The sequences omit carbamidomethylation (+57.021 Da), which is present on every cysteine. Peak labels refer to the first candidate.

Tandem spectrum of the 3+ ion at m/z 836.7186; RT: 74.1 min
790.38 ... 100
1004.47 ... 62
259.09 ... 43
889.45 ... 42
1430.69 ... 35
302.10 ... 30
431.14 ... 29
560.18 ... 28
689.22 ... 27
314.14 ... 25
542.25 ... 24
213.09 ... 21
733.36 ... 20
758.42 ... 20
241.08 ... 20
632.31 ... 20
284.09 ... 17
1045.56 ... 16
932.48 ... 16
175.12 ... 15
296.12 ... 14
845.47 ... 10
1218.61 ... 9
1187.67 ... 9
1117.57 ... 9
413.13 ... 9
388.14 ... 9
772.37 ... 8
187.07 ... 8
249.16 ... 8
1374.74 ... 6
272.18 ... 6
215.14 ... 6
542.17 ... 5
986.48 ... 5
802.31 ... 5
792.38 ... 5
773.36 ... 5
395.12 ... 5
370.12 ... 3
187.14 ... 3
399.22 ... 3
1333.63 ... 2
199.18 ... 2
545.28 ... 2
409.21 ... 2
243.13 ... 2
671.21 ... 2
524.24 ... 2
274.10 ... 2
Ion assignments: 175.12 = y1 +R; 545.28 = y4 +NQQ; 632.31 = y5 +S; 733.36 = y6 +T; 790.38 = y7 +G; 889.45 = y8 +V; 1004.47 = y9 +D; 1117.57 = y10 +I; 1218.61 = y11 +T; 1333.63 = y12 +D; 1430.69 = y13 +P; 302.10 = b3 +(fo)-SGE; 431.14 = b4 +E; 560.18 = b5 +E; 689.22 = b6 +E; 802.31 = b7 +L; 772.37 = y7-H2O; 773.36 = y7-NH3; 284.09 = b3-H2O; 413.13 = b4-H2O; 542.17 = b5-H2O; 274.10 = a3; 187.07 = internal GE; 187.14 = internal TI-CO; 213.09 = internal PD; 215.14 = internal TI; 241.08 = internal EE-H2O; 243.13 = internal EL; 259.09 = internal EE; 296.12 = internal PDT-H2O; 314.14 = internal PDT; 370.12 = internal EEE-H2O; 388.14 = internal EEE; 542.25 = internal PDTID
Suggested sequence: (fo)-SGEEEELYLPDTIDVGTSNQQR, probability 0.75; alternatively S(fo)GEEEELYLPDTIDVGTSNQQR, probability 0.15
The fragments leave the site open.

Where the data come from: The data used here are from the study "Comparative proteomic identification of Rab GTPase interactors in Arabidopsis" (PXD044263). The biological material was derived from Arabidopsis thaliana. The sample: strain: Col-0; material: roots; treatment: naphthyl acetic acid; dose: 5 µM; time: 3 days after treatment (17 days growth); medium: 0.3x Murashige and Skoog, 1% sucrose, liquid; extract: anti-GFP co-immunoprecipitation of crosslinked microsomes. For digestion, trypsin was used. Acquisition instrument: Q Exactive.